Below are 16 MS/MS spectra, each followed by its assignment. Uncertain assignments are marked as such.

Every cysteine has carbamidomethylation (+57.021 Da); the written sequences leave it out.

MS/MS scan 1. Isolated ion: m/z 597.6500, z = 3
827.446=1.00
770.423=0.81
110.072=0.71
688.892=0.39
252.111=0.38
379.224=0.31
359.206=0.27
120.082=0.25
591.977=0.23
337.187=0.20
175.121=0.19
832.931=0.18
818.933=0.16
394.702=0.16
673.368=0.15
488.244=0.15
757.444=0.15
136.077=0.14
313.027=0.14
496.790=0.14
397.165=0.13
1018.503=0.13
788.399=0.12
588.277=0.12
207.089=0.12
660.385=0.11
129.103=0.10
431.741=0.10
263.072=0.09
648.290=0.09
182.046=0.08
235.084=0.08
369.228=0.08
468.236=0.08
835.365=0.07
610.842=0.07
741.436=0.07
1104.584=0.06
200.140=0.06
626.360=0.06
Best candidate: HNYGVVESFTVQRRV, probability 90%
PTMs: none
Source protein: HLA class II histocompatibility antigen, DRB1 beta chain (HLA-DRB1, P01911)
Neutral mass: 1789.928 Da
Fragment assignments:
  496.790 y8^2
  610.842 y10^2
  660.385 y11^2
  688.892 y12^2
  770.423 y13^2
  827.446 y14^2
  252.111 b2
  741.436 y6-17
  1104.584 y9-17
  818.933 y14-17^2
  235.084 b2-17
  397.165 b3-18
  591.977 precursor-17^3
  110.072 H immonium
  120.082 F immonium
  136.077 Y immonium

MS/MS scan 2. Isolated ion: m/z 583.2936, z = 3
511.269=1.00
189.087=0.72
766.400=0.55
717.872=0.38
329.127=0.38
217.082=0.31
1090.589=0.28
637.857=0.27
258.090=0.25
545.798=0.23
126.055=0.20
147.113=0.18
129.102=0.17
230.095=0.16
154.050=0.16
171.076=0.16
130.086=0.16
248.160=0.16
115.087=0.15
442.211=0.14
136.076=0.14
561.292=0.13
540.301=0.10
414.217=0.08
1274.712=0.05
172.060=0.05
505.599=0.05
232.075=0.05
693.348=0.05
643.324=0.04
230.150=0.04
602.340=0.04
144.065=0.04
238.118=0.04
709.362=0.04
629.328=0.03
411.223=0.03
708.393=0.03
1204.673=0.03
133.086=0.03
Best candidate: SEPCALPERPSLYTK, probability 99%
PTMs: only the fixed ones
Source protein: Prostate-specific antigen (KLK3, P07288)
Neutral mass: 1746.859 Da
Fragment assignments:
  147.113 y1
  248.160 y2
  411.223 y3
  708.393 y6
  1090.589 y9
  545.798 y9^2
  602.340 y10^2
  1274.712 y11
  637.857 y11^2
  717.872 y12^2
  766.400 y13^2
  511.269 y13^3
  217.082 b2
  129.102 y1-18
  130.086 y1-17
  230.150 y2-18
  709.362 y12-17^2
  189.087 a2
  230.095 int(PC-28)
  232.075 int(CA)
  258.090 int(PC)
  329.127 int(PCA)
  442.211 int(PCAL)
  136.076 Y immonium

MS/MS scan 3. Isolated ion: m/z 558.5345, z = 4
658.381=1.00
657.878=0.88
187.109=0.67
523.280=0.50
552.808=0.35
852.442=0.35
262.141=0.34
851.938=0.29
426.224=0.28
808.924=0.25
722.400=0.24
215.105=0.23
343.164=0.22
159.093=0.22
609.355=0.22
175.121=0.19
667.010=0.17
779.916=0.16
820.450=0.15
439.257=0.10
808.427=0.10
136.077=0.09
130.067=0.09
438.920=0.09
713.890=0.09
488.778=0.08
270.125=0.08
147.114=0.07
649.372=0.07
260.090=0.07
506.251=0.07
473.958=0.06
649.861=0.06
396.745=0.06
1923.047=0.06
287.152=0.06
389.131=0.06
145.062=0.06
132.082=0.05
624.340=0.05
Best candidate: N(+0.98)VQWSGDEPLQRPVTPGGHR, probability 98%
PTMs: deamidation on N1
Source protein: LisH domain-containing protein ARMC9 (ARMC9, Q7Z3E5)
Neutral mass: 2230.109 Da
Fragment assignments:
  175.121 y1
  426.224 y4
  523.280 y5
  262.141 y5^2
  820.450 y8
  488.778 y9^2
  552.808 y10^2
  609.355 y11^2
  657.878 y12^2
  438.920 y12^3
  722.400 y13^2
  779.916 y14^2
  808.427 y15^2
  851.938 y16^2
  215.105 b2
  343.164 b3
  506.251 y5-17
  649.372 y12-17^2
  713.890 y13-17^2
  187.109 a2
  145.062 int(SG)
  260.090 int(SGD)
  389.131 int(SGDE)
  159.093 W immonium
  439.257 y12^3 M+1
  658.381 y12^2 M+1
  852.442 y16^2 M+1

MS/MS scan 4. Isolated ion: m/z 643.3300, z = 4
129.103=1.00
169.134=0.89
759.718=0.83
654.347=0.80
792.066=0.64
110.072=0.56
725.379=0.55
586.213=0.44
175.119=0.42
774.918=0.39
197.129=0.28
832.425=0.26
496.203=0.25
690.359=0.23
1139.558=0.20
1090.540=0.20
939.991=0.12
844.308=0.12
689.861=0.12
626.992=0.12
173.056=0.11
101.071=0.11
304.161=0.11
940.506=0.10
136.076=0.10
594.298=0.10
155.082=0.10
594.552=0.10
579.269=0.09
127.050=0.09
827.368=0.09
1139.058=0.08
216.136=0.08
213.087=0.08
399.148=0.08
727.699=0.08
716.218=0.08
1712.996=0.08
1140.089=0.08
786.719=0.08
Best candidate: PVPPGEDSKDVAAPHRQPLTSSER, probability 99%
PTMs: none
Source protein: Interleukin-6 (IL6, P05231)
Neutral mass: 2569.291 Da
Fragment assignments:
  175.119 y1
  304.161 y2
  579.269 y5
  654.347 y11^2
  689.861 y12^2
  725.379 y13^2
  774.918 y14^2
  832.425 y15^2
  1139.058 y21^2
  759.718 y21^3
  792.066 y22^3
  594.298 y22^4
  197.129 b2
  939.991 b18^2
  626.992 b18^3
  1090.540 b21^2
  169.134 a2
  155.082 int(PG)
  216.136 int(SK)
  496.203 int(PPGED)
  101.071 Q immonium
  110.072 H immonium
  594.552 y22^4 M+1
  1139.558 y21^2 M+1

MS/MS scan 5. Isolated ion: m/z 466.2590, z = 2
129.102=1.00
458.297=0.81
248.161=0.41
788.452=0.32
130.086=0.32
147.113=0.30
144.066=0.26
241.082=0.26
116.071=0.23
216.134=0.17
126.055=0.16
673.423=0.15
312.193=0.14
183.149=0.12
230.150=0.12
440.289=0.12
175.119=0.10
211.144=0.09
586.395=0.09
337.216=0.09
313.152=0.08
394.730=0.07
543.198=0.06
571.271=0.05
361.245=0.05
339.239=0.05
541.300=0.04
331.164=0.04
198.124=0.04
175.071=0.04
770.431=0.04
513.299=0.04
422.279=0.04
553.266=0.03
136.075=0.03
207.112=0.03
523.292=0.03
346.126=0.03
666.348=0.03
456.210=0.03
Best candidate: (+42.01)-TDSKPITK, probability 99%
PTMs: acetylation on the N-terminus
Source protein: Acetyl-CoA carboxylase 2 (ACACB, O00763)
Neutral mass: 930.503 Da
Fragment assignments:
  147.113 y1
  248.161 y2
  361.245 y3
  458.297 y4
  586.395 y5
  673.423 y6
  337.216 y6^2
  788.452 y7
  394.730 y7^2
  144.066 b1
  346.126 b3
  571.271 b5
  129.102 y1-18
  130.086 y1-17
  230.150 y2-18
  440.289 y4-18
  241.082 b2-18
  456.210 b4-18
  553.266 b5-18
  666.348 b6-18
  116.071 a1
  183.149 int(PI-28)
  198.124 int(SK-18)
  211.144 int(PI)
  216.134 int(SK)
  312.193 int(PIT)
  313.152 int(DSK-18)
  331.164 int(DSK)
  339.239 int(KPI)

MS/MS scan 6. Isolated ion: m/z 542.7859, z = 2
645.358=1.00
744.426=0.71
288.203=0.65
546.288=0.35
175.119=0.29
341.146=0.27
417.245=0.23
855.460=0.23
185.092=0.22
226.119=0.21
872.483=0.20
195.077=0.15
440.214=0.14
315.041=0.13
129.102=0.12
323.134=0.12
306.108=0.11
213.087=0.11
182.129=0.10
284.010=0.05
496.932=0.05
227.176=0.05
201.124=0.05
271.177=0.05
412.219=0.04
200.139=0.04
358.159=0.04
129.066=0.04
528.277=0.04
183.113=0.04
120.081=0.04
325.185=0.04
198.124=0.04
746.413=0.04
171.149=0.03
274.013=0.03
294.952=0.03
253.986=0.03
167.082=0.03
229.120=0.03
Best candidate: DPQVVEEIR, probability 99%
PTMs: none
Source protein: Meiotic nuclear division protein 1 homolog (MND1, Q9BWT6)
Neutral mass: 1083.557 Da
Fragment assignments:
  175.119 y1
  288.203 y2
  417.245 y3
  546.288 y4
  645.358 y5
  744.426 y6
  872.483 y7
  213.087 b2
  341.146 b3
  440.214 b4
  271.177 y2-17
  528.277 y4-18
  855.460 y7-17
  195.077 b2-18
  323.134 b3-18
  185.092 a2
  412.219 a4
  198.124 int(PQ-28)
  201.124 int(VE-28)
  226.119 int(PQ)
  229.120 int(VE)
  325.185 int(PQV)
  358.159 int(VEE)

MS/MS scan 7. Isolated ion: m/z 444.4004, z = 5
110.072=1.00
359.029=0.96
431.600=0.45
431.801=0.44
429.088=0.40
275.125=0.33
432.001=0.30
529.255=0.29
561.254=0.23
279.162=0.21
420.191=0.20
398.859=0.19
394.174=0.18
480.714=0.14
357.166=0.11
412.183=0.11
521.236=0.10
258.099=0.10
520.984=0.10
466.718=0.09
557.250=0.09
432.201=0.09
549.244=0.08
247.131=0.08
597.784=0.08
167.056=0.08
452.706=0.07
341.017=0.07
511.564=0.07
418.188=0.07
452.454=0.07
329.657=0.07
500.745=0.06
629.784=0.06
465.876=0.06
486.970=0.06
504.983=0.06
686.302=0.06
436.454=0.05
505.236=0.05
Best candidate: HHHHHHHHHHRHSSSHH, probability 90%
PTMs: none
Source protein: Protein FAM76B (FAM76B, Q5HYJ3)
Neutral mass: 2216.966 Da
Fragment assignments:
  561.254 y9^2
  629.784 y10^2
  420.191 y10^3
  465.876 y11^3
  511.564 y12^3
  557.250 y13^3
  275.125 b2
  412.183 b3
  549.244 b4
  686.302 b5
  480.714 b7^2
  394.174 b3-18
  247.131 a2
  110.072 H immonium

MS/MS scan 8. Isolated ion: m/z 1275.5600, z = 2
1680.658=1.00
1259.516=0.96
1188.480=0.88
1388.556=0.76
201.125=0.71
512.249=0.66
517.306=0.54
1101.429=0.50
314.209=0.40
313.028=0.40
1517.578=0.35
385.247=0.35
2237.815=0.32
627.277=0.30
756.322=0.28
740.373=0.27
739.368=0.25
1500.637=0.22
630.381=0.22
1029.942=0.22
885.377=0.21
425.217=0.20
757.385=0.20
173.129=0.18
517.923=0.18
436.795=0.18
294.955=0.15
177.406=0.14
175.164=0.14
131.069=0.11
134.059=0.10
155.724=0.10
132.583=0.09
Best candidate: SIIAQDEIYEEASSEEEDSYSR, probability 99%
PTMs: none
Source protein: Nuclear envelope integral membrane protein 1 (NEMP1, O14524)
Neutral mass: 2549.105 Da
Fragment assignments:
  425.217 y3
  512.249 y4
  627.277 y5
  756.322 y6
  1101.429 y9
  1188.480 y10
  1259.516 y11
  1388.556 y12
  1517.578 y13
  1680.658 y14
  201.125 b2
  314.209 b3
  385.247 b4
  757.385 b7
  739.368 b7-18
  173.129 a2

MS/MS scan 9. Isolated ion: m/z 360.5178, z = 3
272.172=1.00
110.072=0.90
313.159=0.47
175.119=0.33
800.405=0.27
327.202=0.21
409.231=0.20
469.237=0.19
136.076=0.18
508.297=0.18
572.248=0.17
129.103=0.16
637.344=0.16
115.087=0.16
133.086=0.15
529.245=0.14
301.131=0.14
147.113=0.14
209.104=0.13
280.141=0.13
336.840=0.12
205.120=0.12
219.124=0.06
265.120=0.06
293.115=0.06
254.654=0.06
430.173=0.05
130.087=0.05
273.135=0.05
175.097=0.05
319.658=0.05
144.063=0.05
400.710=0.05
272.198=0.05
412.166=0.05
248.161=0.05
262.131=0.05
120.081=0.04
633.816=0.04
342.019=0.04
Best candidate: AAHYEVHPR, probability 99%
PTMs: none
Source protein: Tumor necrosis factor ligand superfamily member 12 (TNFSF12, O43508)
Neutral mass: 1078.532 Da
Fragment assignments:
  175.119 y1
  272.172 y2
  409.231 y3
  205.120 y3^2
  508.297 y4
  254.654 y4^2
  637.344 y5
  800.405 y6
  400.710 y6^2
  469.237 y7^2
  313.159 y7^3
  336.840 y8^3
  280.141 b3
  572.248 b5
  262.131 b3-18
  115.087 a2
  209.104 int(AH)
  265.120 int(YE-28)
  273.135 int(HY-28)
  293.115 int(YE)
  301.131 int(HY)
  412.166 int(HYE-18)
  430.173 int(HYE)
  529.245 int(HYEV)
  110.072 H immonium
  136.076 Y immonium

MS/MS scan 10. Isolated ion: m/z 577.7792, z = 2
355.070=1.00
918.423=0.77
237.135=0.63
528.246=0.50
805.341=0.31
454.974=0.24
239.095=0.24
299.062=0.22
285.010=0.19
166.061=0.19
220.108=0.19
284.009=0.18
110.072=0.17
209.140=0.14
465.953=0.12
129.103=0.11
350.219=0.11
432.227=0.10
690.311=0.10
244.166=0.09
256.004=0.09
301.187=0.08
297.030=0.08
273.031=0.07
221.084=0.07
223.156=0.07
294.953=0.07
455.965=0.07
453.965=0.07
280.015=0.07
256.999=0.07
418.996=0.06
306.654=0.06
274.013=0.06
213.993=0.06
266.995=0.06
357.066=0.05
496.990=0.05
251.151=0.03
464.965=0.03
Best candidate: VHIDEEMGPK, probability 99%
PTMs: none
Source protein: Activity-dependent neuroprotector homeobox protein (ADNP, Q9H2P0)
Neutral mass: 1153.544 Da
Fragment assignments:
  244.166 y2
  301.187 y3
  432.227 y4
  690.311 y6
  805.341 y7
  918.423 y8
  528.246 y9^2
  237.135 b2
  350.219 b3
  129.103 y1-18
  209.140 a2
  223.156 int(HI-28)
  251.151 int(HI)
  110.072 H immonium

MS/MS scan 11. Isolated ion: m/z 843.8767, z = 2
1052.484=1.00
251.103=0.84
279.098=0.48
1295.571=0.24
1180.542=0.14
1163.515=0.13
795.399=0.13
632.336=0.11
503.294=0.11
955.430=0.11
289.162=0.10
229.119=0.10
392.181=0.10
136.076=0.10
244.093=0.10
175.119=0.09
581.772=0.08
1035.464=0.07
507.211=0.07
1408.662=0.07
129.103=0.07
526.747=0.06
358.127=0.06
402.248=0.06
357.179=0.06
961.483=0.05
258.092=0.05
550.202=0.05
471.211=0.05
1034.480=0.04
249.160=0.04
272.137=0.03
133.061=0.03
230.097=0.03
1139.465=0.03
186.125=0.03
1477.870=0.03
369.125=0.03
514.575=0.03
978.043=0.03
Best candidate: DYLDQPCYETINR, probability 99%
PTMs: only the fixed ones
Source protein: Rab GDP dissociation inhibitor beta (GDI2, P50395)
Neutral mass: 1685.739 Da
Fragment assignments:
  175.119 y1
  289.162 y2
  402.248 y3
  503.294 y4
  632.336 y5
  795.399 y6
  955.430 y7
  1052.484 y8
  526.747 y8^2
  1180.542 y9
  1295.571 y10
  1408.662 y11
  279.098 b2
  392.181 b3
  507.211 b4
  272.137 y2-17
  1034.480 y8-18
  1035.464 y8-17
  1163.515 y9-17
  581.772 y9-18^2
  251.103 a2
  229.119 int(LD)
  230.097 int(PC-28)
  244.093 int(DQ)
  258.092 int(PC)
  357.179 int(LDQ)
  136.076 Y immonium

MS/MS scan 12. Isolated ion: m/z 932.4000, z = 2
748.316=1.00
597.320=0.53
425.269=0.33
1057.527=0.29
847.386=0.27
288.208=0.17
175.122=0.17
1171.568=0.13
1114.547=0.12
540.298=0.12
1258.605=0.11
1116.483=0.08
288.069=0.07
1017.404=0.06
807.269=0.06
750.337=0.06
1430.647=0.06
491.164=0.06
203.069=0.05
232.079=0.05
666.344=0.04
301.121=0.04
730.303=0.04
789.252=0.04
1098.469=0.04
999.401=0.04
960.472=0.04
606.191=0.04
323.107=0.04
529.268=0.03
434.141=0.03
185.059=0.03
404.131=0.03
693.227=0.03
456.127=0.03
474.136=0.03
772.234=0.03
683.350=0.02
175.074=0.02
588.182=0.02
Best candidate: DTCGGDSGGPLVCN(+0.98)GVLQG, probability 85% or DTCGGDSGGPLVCNGVLQ(+0.98)G, probability 15%
PTMs: deamidation on N14
Source protein: Kallikrein-2 (KLK2, P20151)
Neutral mass: 1862.785 Da
Fragment assignments for the first candidate:
  748.316 y7
  847.386 y8
  960.472 y9
  1057.527 y10
  1114.547 y11
  1171.568 y12
  1258.605 y13
  1430.647 y15
  434.141 b4
  491.164 b5
  606.191 b6
  693.227 b7
  807.269 b9
  1017.404 b11
  1116.483 b12
  588.182 b6-18
  789.252 b9-18
  999.401 b11-18
  1098.469 b12-18

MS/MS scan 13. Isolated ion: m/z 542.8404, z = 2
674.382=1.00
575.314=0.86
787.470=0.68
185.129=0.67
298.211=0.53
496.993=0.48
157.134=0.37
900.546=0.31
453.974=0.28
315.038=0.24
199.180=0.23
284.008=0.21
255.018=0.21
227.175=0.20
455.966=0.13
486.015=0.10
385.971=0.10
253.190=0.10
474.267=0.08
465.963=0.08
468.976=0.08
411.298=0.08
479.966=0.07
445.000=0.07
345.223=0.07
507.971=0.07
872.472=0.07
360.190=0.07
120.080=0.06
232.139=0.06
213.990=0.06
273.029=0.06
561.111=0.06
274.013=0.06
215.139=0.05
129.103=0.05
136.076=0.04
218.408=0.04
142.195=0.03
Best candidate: ALLLVTQ(+0.98)LGR, probability 99%
PTMs: deamidation on Q7
Source protein: GTPase IMAP family member 1 (GIMAP1, Q8WWP7)
Neutral mass: 1083.666 Da
Fragment assignments:
  232.139 y2
  345.223 y3
  474.267 y4
  575.314 y5
  674.382 y6
  787.470 y7
  900.546 y8
  185.129 b2
  298.211 b3
  411.298 b4
  157.134 a2
  199.180 int(LL-28)
  227.175 int(LL)

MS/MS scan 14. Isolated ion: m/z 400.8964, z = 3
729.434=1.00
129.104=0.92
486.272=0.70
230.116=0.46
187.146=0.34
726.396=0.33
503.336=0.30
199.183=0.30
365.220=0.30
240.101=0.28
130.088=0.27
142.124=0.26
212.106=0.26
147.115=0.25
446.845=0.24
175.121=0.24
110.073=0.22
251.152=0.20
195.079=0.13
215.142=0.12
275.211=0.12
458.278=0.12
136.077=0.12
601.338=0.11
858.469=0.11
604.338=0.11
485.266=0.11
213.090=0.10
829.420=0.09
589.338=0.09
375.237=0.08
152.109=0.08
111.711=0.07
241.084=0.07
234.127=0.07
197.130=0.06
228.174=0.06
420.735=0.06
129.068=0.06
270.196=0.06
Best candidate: LTQEPESIRK, probability 75% or anything else, probability 25%
Neutral mass: 1199.667 Da
Fragment assignments:
  147.115 y1
  152.109 y2^2
  503.336 y4
  729.434 y6
  365.220 y6^2
  858.469 y7
  215.142 b2
  129.104 y1-18
  130.088 y1-17
  420.735 y7-18^2
  485.266 y8-17^2
  197.130 b2-18
  187.146 a2
  486.272 int(ESIR)

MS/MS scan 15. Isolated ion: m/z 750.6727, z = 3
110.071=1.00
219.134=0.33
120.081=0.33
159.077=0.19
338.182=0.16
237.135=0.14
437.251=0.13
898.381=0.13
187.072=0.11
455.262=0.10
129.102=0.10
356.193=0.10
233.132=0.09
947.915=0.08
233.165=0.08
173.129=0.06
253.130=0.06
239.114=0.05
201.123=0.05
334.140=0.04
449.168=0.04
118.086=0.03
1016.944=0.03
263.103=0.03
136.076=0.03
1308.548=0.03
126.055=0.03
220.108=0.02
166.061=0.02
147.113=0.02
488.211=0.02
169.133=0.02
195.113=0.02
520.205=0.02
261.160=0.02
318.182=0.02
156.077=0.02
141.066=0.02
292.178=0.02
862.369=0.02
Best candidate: DAFDAGERPSFDRDTDVHTV, probability 99%
PTMs: none
Source protein: Rho GTPase-activating protein 25 (ARHGAP25, P42331)
Neutral mass: 2248.996 Da
Fragment assignments:
  118.086 y1
  219.134 y2
  356.193 y3
  455.262 y4
  187.072 b2
  334.140 b3
  449.168 b4
  520.205 b5
  862.369 b8
  1308.548 b12
  898.381 b16^2
  947.915 b17^2
  201.123 y2-18
  338.182 y3-18
  437.251 y4-18
  159.077 a2
  237.135 int(VH)
  239.114 int(HT)
  263.103 int(FD)
  488.211 int(DRDT)
  110.071 H immonium
  120.081 F immonium

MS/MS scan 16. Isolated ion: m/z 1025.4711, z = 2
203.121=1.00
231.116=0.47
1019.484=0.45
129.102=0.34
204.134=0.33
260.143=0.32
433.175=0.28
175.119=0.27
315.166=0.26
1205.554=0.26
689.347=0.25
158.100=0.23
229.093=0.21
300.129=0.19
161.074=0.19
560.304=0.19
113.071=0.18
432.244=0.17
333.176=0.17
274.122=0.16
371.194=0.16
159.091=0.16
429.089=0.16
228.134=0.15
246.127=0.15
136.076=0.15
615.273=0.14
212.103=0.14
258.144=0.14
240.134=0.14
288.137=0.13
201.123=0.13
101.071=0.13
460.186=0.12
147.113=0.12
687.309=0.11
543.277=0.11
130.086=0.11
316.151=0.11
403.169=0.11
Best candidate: MVSDINNAWGCLEQVEKG, probability 99%
PTMs: only the fixed ones
Source protein: Alpha-actinin-1 (ACTN1, P12814)
Neutral mass: 2048.928 Da
Fragment assignments:
  204.134 y2
  333.176 y3
  432.244 y4
  560.304 y5
  689.347 y6
  1019.484 y9
  1205.554 y10
  231.116 b2
  433.175 b4
  315.166 y3-18
  316.151 y3-17
  543.277 y5-17
  687.309 y12-17^2
  203.121 a2
  228.134 int(IN)
  229.093 int(NN)
  240.134 int(EK-18)
  246.127 int(CL-28)
  258.144 int(EK)
  274.122 int(CL)
  300.129 int(NNA)
  371.194 int(LEQ)
  460.186 int(GCLE)
  101.071 Q immonium
  159.091 W immonium

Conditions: Organism(s): Homo sapiens. Fragmented by HCD.